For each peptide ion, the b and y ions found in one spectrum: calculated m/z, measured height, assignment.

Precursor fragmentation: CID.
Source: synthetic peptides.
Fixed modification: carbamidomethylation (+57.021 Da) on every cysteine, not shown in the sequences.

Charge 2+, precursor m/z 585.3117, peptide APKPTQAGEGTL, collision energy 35
169.097 39 b2
233.150 116 y2
290.171 178 y3
297.192 464 b3
312.179 10 b6²⁺
347.698 18 b7²⁺
376.208 29 b8²⁺
394.245 15 b4
419.214 65 y4
469.241 115 b10²⁺
476.235 370 y5
495.293 117 b5
501.267 136 y10²⁺
519.764 999 b11²⁺
547.272 336 y6
549.793 361 y11²⁺
623.351 497 b6
675.331 113 y7
694.388 432 b7
751.410 169 b8
776.378 21 y8
873.431 982 y9
880.452 694 b9
937.474 215 b10
1001.526 81 y10
1038.521 36 b11

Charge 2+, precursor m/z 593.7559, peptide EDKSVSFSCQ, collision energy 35
245.077 11 b2
280.140 1 b5²⁺
307.107 206 y2
373.172 27 b3
394.139 832 y3
397.190 1 b7²⁺
440.706 7 b8²⁺
460.204 34 b4
471.721 28 y8²⁺
520.721 23 b9²⁺
529.235 18 y9²⁺
541.208 999 y4
559.272 307 b5
628.240 953 y5
646.304 120 b6
727.308 78 y6
793.373 335 b7
814.340 118 y7
880.405 87 b8
942.435 54 y8
1040.435 172 b9
1057.462 2 y9

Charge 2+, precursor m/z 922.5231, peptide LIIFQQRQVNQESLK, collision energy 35
260.197 4 y2
340.259 68 b3
347.229 318 y3
409.224 33 y7²⁺
450.277 27 b7²⁺
473.254 7 y8²⁺
476.271 161 y4
487.328 32 b4
514.306 43 b8²⁺
551.304 14 y9²⁺
563.840 69 b9²⁺
604.330 122 y5
615.333 71 y10²⁺
615.386 71 b5
679.363 96 y11²⁺
684.891 182 b11²⁺
718.373 510 y6
743.445 51 b6
749.412 177 b12²⁺
752.897 360 y12²⁺
792.928 118 b13²⁺
809.439 562 y13²⁺
817.441 155 y7
849.470 61 b14²⁺
865.981 79 y14²⁺
899.546 343 b7
945.500 114 y8
1027.605 258 b8
1101.601 187 y9
1126.673 999 b9
1229.660 157 y10
1240.716 443 b10
1357.718 138 y11
1368.775 325 b11
1497.817 585 b12
1504.787 134 y12
1584.849 178 b13
1617.871 49 y13
1697.933 163 b14

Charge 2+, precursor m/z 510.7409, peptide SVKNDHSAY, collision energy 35
182.081 191 y1
187.108 202 b2
215.126 2 b4²⁺
239.108 4 y4²⁺
253.118 154 y2
315.203 18 b3
340.150 92 y3
341.169 199 b6²⁺
384.685 470 b7²⁺
417.691 999 y7²⁺
420.204 827 b8²⁺
429.246 226 b4
467.225 131 y8²⁺
477.209 157 y4
544.273 129 b5
592.236 62 y5
681.331 427 b6
706.279 312 y6
768.363 203 b7
834.374 638 y7
839.401 74 b8
933.442 2 y8

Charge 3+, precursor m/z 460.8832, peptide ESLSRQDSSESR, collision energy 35
175.119 109 y1
196.100 6 y3²⁺
217.082 34 b2
239.616 211 y4²⁺
262.151 243 y2
283.132 160 y5²⁺
287.153 19 b5²⁺
330.166 33 b3
340.646 48 y6²⁺
351.182 31 b6²⁺
391.194 612 y3
404.675 128 y7²⁺
417.198 104 b4
452.212 195 b8²⁺
478.226 999 y4
482.726 539 y8²⁺
495.728 44 b9²⁺
526.242 889 y9²⁺
560.249 69 b10²⁺
565.258 572 y5
573.299 64 b5
582.784 335 y10²⁺
603.765 64 b11²⁺
626.300 93 y11²⁺
680.285 195 y6
701.358 14 b6
808.343 42 y7
816.385 2 b7
903.417 2 b8
964.444 3 y8

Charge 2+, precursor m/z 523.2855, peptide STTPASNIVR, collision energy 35
175.119 33 y1
189.087 25 b2
274.187 29 y2
290.135 47 b3
330.195 2 y6²⁺
378.722 544 y7²⁺
387.187 15 b4
387.271 15 y3
429.246 769 y8²⁺
458.225 20 b5
479.769 7 y9²⁺
501.314 42 y4
545.257 9 b6
588.346 65 y5
659.299 57 b7
659.383 57 y6
756.436 999 y7
772.384 18 b8
857.484 143 y8
871.452 41 b9

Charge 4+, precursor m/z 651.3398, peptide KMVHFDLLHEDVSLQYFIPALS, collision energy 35
215.118 2 b5³⁺
219.134 14 y2
260.143 2 b2
290.171 12 y3
291.155 3 b7³⁺
322.173 1 b5²⁺
359.211 4 b3
374.536 4 b9³⁺
379.686 4 b6²⁺
387.224 131 y4
417.550 7 b10³⁺
436.228 3 b7²⁺
488.915 7 b12³⁺
496.270 6 b4
500.308 35 y5
561.300 62 b9²⁺
598.307 999 b15³⁺
625.821 490 b10²⁺
643.338 62 b5
652.661 1 b16³⁺
683.335 10 b11²⁺
701.684 171 b17³⁺
732.869 15 b12²⁺
739.378 684 b18³⁺
748.716 11 y19³⁺
758.365 15 b6
771.729 20 b19³⁺
776.385 65 b13²⁺
781.739 9 y20³⁺
795.408 465 b20³⁺
809.909 24 y14²⁺
810.440 71 y7
825.419 24 y21³⁺
833.103 903 b21³⁺
866.451 61 y15²⁺
871.449 7 b7
896.956 283 b15²⁺
938.498 8 y8
978.488 75 b16²⁺
984.534 3 b8
1052.022 111 b17²⁺
1054.041 7 y18²⁺
1108.564 141 b18²⁺
1121.592 3 b9
1122.570 1 y19²⁺
1138.614 2 y10
1192.609 35 b20²⁺
1237.625 1 y21²⁺
1237.683 1 y11

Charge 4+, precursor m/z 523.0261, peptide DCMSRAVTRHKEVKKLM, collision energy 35
150.058 19 y1
196.122 4 y3²⁺
260.170 36 y4²⁺
263.142 64 y2
276.065 208 b2
292.518 5 y7³⁺
309.704 251 y5²⁺
325.623 44 b5²⁺
338.204 16 y8³⁺
361.141 37 b6²⁺
374.225 51 y6²⁺
390.238 9 y9³⁺
391.237 106 y3
405.522 12 b10³⁺
407.105 17 b3
410.676 52 b7²⁺
423.920 25 y10³⁺
438.273 109 y7²⁺
448.220 365 b11³⁺
456.943 81 y11³⁺
461.199 54 b8²⁺
480.622 96 y12³⁺
491.235 372 b12³⁺
506.802 178 y8²⁺
524.257 3 b13³⁺
532.656 59 y13³⁺
539.250 46 b9²⁺
561.666 353 y14³⁺
566.956 74 b14³⁺
607.779 230 b10²⁺
609.654 332 b15³⁺
618.401 999 y5
635.377 504 y10²⁺
647.349 498 b16³⁺
650.238 39 b5
671.827 322 b11²⁺
684.911 103 y11²⁺
720.429 118 y12²⁺
721.276 109 b6
736.348 382 b12²⁺
747.443 77 y6
785.883 19 b13²⁺
798.480 7 y13²⁺
820.344 13 b7
841.996 46 y14²⁺
849.930 144 b14²⁺
875.538 9 y7
907.516 10 y15²⁺
913.977 5 b15²⁺
921.392 5 b8
970.519 1 b16²⁺
987.532 1 y16²⁺
1012.597 6 y8
1077.493 3 b9

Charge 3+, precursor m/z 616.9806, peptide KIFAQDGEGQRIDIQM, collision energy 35
195.131 3 b3²⁺
242.186 11 b2
278.117 26 y2
352.192 2 b6²⁺
388.210 3 y6²⁺
389.255 7 b3
391.201 12 y3
445.224 14 b8²⁺
452.239 13 y7²⁺
460.292 6 b4
473.735 6 b9²⁺
480.750 8 y8²⁺
506.228 16 y4
537.764 13 b10²⁺
545.271 9 y9²⁺
573.782 19 y10²⁺
588.350 32 b5
615.815 1 b11²⁺
631.296 6 y11²⁺
672.357 97 b12²⁺
695.325 6 y12²⁺
703.377 11 b6
729.870 196 b13²⁺
730.844 53 y13²⁺
760.399 8 b7
775.413 10 y6
786.412 438 b14²⁺
804.378 15 y14²⁺
850.442 999 b15²⁺
860.920 11 y15²⁺
889.441 9 b8
903.472 4 y7
946.463 4 b9
960.493 3 y8
1074.521 1 b10
1089.536 1 y9
1146.557 1 y10
1458.734 1 b13

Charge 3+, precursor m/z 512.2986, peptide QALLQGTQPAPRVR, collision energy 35
175.119 4 y1
200.103 12 b2
264.174 1 y4²⁺
274.187 1 y2
299.693 3 y5²⁺
313.187 29 b3
348.219 44 y6²⁺
412.248 58 y7²⁺
426.271 36 b4
430.288 4 y3
462.772 46 y8²⁺
491.283 999 y9²⁺
527.341 5 y4
554.330 11 b5
555.312 518 y10²⁺
598.378 2 y5
611.854 190 y11²⁺
631.354 6 b12²⁺
668.396 194 y12²⁺
680.888 5 b13²⁺
695.431 19 y6
703.915 14 y13²⁺
712.399 17 b7
823.490 4 y7
840.457 6 b8
924.537 1 y8

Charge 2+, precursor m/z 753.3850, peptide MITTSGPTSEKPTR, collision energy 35
245.132 43 b2
276.167 8 y2
346.180 41 b3
373.219 248 y3
447.227 7 b4
458.248 35 y8²⁺
486.759 111 y9²⁺
501.314 258 y4
530.275 193 y10²⁺
534.259 12 b5
567.279 2 b11²⁺
580.799 282 y11²⁺
591.281 30 b6
630.357 96 y5
631.323 999 y12²⁺
666.329 5 b13²⁺
687.865 119 y13²⁺
688.333 119 b7
717.389 131 y6
789.381 14 b8
818.437 38 y7
876.413 12 b9
915.489 511 y8
972.511 673 y9
1005.456 45 b10
1059.543 400 y10
1133.551 53 b11
1160.591 183 y11
1230.604 6 b12
1261.638 282 y12
1331.651 13 b13
1374.722 8 y13

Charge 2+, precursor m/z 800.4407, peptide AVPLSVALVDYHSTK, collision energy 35
248.160 3 y2
268.166 3 b3
335.193 18 y3
381.250 6 b4
425.209 1 y7²⁺
468.282 22 b5
472.251 17 y4
481.751 1 y8²⁺
517.269 2 y9²⁺
566.803 1 y10²⁺
567.350 11 b6
610.320 42 y11²⁺
633.348 3 b12²⁺
635.315 61 y5
638.387 16 b7
666.862 6 y12²⁺
676.864 1 b13²⁺
715.388 999 y13²⁺
727.388 1 b14²⁺
750.342 103 y6
751.471 54 b8
764.922 5 y14²⁺
849.410 117 y7
850.540 54 b9
962.494 109 y8
965.567 15 b10
1033.531 159 y9
1128.630 7 b11
1132.600 43 y10
1219.632 60 y11
1265.689 21 b12
1332.716 7 y12
1352.721 7 b13
1429.769 22 y13
1453.769 5 b14

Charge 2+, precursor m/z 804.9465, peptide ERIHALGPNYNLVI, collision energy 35
231.170 1 y2
286.151 10 b2
344.254 1 y3
389.222 1 b7²⁺
399.235 10 b3
437.748 2 b8²⁺
458.297 5 y4
494.770 7 b9²⁺
536.294 60 b4
576.301 23 b10²⁺
607.331 75 b5
621.361 2 y5
633.323 280 b11²⁺
662.375 1 y12²⁺
689.865 999 b12²⁺
720.415 208 b6
735.404 1 y6
739.399 870 b13²⁺
777.437 72 b7
832.456 23 y7
874.489 5 b8
889.478 89 y8
988.532 25 b9
1002.562 47 y9
1073.599 36 y10
1151.596 33 b10
1210.658 18 y11
1265.639 15 b11
1323.742 12 y12
1378.723 19 b12
1477.791 2 b13
1479.843 1 y13